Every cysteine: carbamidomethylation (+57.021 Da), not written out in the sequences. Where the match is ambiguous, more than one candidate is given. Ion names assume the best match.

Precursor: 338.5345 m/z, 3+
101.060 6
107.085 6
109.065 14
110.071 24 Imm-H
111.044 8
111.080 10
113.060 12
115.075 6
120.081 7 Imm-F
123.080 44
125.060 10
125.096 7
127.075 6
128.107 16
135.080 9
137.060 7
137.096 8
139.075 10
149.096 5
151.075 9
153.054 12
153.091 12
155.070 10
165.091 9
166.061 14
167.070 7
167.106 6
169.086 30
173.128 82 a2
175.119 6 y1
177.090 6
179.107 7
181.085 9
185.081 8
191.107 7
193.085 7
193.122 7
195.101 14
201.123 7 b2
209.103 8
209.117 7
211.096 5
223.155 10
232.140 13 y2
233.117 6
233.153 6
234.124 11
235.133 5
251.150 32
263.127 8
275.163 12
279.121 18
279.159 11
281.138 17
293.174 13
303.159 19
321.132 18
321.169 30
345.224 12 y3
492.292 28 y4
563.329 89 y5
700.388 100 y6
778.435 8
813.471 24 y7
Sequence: SLLHAFIGR
Estimated confidence: 0.99
Monoisotopic mass: 1012.5818 Da | Error: -0.1 ppm | Cleavages seen: 7 of 8 | Residues whose order the peaks leave open: S1-L2

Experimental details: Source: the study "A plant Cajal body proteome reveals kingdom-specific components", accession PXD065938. The sample comes from Nicotiana benthamiana. Conditions of this sample: material: leaf nuclear fractions and isolated Cajal bodies; extract: fluorescence-activated sorted nuclei and particles, crosslink reversed; method: label-free, Orbitrap Exploris 480, top20 HCD; pooled peak list. For digestion, trypsin was used. Fragments with a clear isotope pattern were recalculated as singly charged ions.